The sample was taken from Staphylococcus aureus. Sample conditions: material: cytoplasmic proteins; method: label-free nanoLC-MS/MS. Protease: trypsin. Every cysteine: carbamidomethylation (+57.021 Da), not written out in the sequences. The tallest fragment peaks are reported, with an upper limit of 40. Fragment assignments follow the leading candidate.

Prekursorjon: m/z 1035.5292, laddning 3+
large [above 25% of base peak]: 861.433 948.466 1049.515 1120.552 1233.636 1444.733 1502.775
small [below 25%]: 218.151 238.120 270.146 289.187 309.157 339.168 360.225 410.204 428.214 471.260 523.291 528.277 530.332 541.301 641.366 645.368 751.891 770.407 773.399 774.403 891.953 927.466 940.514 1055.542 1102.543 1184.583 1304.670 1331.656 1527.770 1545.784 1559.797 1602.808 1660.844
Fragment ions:
y_12: 1120.552
y_11: 1049.515
y_13: 1233.636
y_10: 948.466
y_16: 1502.775
y_9: 861.433
b_14: 1444.733
y_4: 360.225
y_17: 1559.797
b_13: 1331.656
b_12: 1184.583
b_15: 1545.784
y_18: 1660.844
b_16: 1602.808
y_14: 1304.670
b_8: 770.407
y_8: 774.403
b_11: 1055.542
b_10: 940.514
y_12-H2O: 1102.543
b_7: 641.366
y_3: 289.187
y_16(2+): 751.891
y_2: 218.151
y_6: 530.332
b_19-H2O(2+): 927.466
b_15-H2O: 1527.770
b_6: 528.277
int. PTA: 270.146
b_5: 471.260
b_15(2+): 773.399
b_18-H2O(2+): 891.953
Peptide call: AAEKAGIEGLDEFLTGPTAIATSSEDAVAAAK (confidence 99%)
Formula: C134H218N34O50
Precursor mass error: +3.1 ppm
Intensity explained: 92%
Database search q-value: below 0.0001
Source protein: Large ribosomal subunit protein uL10 (rplJ, P66048)
Neutral mass: 3103.566 Da
Order not shown by the fragments: A1-A5, G9-L10, P17-T18, E25-D26, A27-V28, A31-K32